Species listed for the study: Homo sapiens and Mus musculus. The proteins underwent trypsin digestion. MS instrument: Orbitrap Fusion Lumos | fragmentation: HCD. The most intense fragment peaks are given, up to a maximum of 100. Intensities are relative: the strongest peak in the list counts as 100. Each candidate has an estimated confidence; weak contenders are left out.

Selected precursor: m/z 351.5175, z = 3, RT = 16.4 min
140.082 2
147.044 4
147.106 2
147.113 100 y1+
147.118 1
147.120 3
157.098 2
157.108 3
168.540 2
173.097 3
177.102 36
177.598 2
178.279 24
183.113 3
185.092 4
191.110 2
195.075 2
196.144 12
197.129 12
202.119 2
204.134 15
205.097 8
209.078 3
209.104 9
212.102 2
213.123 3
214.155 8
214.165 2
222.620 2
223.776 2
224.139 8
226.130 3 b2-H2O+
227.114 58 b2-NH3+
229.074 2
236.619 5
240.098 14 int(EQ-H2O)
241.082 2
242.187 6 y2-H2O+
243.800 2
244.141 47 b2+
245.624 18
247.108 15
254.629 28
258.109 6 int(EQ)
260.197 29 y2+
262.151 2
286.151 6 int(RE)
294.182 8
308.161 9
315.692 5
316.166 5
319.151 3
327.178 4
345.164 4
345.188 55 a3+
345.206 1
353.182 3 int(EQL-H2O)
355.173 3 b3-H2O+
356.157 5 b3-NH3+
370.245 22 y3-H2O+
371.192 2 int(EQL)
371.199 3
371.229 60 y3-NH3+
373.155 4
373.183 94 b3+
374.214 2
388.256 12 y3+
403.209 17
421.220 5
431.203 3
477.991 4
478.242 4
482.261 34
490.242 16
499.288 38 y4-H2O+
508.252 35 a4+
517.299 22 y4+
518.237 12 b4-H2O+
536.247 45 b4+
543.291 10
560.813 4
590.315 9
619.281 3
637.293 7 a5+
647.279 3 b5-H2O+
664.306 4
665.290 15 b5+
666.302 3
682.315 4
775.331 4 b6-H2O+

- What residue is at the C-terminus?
  The residue is lysine (K).

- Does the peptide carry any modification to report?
  The answer is no.

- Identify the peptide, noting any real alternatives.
  SREYEQLK
Probability: 99%

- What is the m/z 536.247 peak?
  The peak at m/z 536.247 comes from b4+, that is, the first 4 residues (SREY), charge 1+.

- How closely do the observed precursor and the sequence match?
  The computed m/z is 351.5172; the error is therefore +0.8 ppm.

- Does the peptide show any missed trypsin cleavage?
  1, namely after R2.

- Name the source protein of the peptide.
  TBC1 domain family member 25 (TBC1D25, Q3MII6, Homo sapiens), residues 262 to 269; number of other genes with the same peptide: 1.